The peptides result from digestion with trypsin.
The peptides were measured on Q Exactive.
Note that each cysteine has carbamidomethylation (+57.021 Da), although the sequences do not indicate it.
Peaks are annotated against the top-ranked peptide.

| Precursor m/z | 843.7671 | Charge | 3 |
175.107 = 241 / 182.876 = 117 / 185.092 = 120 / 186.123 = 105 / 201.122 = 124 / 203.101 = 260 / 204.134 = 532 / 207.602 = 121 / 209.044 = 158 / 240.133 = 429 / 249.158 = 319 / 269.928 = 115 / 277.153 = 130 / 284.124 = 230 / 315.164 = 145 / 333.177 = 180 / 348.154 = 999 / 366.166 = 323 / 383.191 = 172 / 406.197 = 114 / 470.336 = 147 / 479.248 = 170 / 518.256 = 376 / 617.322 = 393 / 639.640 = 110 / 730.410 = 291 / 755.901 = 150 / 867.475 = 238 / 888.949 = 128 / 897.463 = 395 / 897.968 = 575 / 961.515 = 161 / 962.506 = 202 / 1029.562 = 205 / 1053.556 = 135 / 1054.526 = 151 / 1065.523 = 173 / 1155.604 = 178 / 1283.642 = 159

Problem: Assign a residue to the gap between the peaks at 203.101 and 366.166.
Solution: A difference of 163.065 is observed; it matches tyrosine (Y), residue mass 163.063.

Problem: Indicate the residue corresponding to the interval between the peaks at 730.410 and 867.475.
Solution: Difference 137.065, in line with histidine (H) (residue mass 137.059).

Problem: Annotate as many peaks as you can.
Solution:
* 348.154 = b3-H2O
* 897.968 = y16++ isotope
* 204.134 = y2
* 897.463 = y16++
* 617.322 = y6
* 518.256 = y5
* 366.166 = b3
* 249.158 = internal YL-CO
* 730.410 = y7
* 203.101 = b2
* 175.107 = a2
* 867.475 = y8
* 284.124 = internal PAD
* 333.177 = y3
* 1155.604 = y20-NH3++
* 383.191 = internal PADV
* 479.248 = b4
* 961.515 = y17++
* 1283.642 = y11
* 1054.526 = b18-H2O++
* 755.901 = y13++
* 315.164 = y3-H2O
* 1053.556 = y9
* 277.153 = internal YL
* 888.949 = y16-NH3++
* 185.092 = b2-H2O
* 406.197 = internal YLE
* 186.123 = y2-H2O

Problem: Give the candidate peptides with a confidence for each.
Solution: TTYLEKPADVKETWHLVNAEGK (confidence 99%)

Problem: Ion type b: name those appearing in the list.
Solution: b2, b3 and b4.

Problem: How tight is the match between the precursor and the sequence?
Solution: Calculation gives m/z 843.7710, hence an error of -4.6 ppm.